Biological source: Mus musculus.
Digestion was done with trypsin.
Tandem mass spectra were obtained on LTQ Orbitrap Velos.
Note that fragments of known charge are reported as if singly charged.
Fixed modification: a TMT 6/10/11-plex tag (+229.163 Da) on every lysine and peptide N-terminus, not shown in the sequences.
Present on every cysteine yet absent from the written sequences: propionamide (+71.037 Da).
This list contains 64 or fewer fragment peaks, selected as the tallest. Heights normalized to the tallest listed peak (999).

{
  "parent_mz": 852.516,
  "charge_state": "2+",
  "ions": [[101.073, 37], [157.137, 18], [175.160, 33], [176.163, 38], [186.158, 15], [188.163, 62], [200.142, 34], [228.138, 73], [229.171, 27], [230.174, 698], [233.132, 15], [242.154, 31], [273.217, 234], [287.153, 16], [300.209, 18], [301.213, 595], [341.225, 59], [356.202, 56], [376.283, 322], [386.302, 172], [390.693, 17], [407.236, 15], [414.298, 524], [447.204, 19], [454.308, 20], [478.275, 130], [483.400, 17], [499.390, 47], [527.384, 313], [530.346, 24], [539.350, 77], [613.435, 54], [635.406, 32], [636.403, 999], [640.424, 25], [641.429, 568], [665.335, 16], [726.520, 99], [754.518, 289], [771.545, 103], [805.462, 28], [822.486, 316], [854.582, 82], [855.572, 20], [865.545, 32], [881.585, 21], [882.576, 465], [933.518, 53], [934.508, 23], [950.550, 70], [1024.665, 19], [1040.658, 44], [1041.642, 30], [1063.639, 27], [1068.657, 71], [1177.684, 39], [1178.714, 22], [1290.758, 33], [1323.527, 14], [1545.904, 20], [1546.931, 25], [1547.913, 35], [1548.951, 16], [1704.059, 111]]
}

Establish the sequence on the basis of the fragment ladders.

The uncharged mass of the precursor at m/z 852.516 (2+) is 1703.017 Da.

y ladder as read from the C-terminus, with water plus a proton (19.018) as the base:
y1 376.283: +357.265 = K(+229.16)
y2 539.350: +163.067 = Y
y3 636.403: +97.053 = P
y4 822.486: +186.083 = W
y5 950.550: +128.064 = Q
y6 1063.639: +113.089 = L/I
y7 1177.684: +114.045 = N
y8 1290.758: +113.074 = L/I
How far from the last y ion to MH+? 413.27 = possibly A + L/I, or P + S, after taking off the terminal +229.16

b ladder from the N-terminus, baseline proton = 1.007:
b1 301.213: +300.206 = A with the terminal +229.16
b2 414.298: +113.085 = L/I
b3 527.384: +113.086 = L/I
b4 641.429: +114.045 = N
b5 754.518: +113.089 = L/I
b6 882.576: +128.058 = Q
b7 1068.657: +186.081 = W
Step from the final b ion to the whole peptide (MH+ - H2O): 617.36 = a gap that this step does not resolve

The matching peptide is AILNLQWPYK; 1703.018 Da is its calculated mass. The masses do not tell L from I, so that choice is not read from the ladders.

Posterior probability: 99%
Fragment matches: 101.073 [imm Q]; 200.142 [internal LN-CO]; 228.138 [internal LN]; 230.174 [cleaved tag]; 242.154 [internal LQ]; 273.217 [a1]; 301.213 [b1]; 341.225 [internal ILN]; 356.202 [internal NLQ]; 376.283 [y1]; 386.302 [a2]; 414.298 [b2]; 454.308 [internal ILNL]; 499.390 [a3]; 527.384 [b3]; 539.350 [y2]; 613.435 [a4]; 636.403 [y3]; 641.429 [b4]; 726.520 [a5]; 754.518 [b5]; 805.462 [y4-NH3]; 822.486 [y4]; 854.582 [a6]; 865.545 [b6-NH3]; 882.576 [b6]; 933.518 [y5-NH3]; 950.550 [y5]; 1040.658 [a7]; 1063.639 [y6]; 1068.657 [b7]; 1177.684 [y7]; 1290.758 [y8]; 1704.059 [precursor]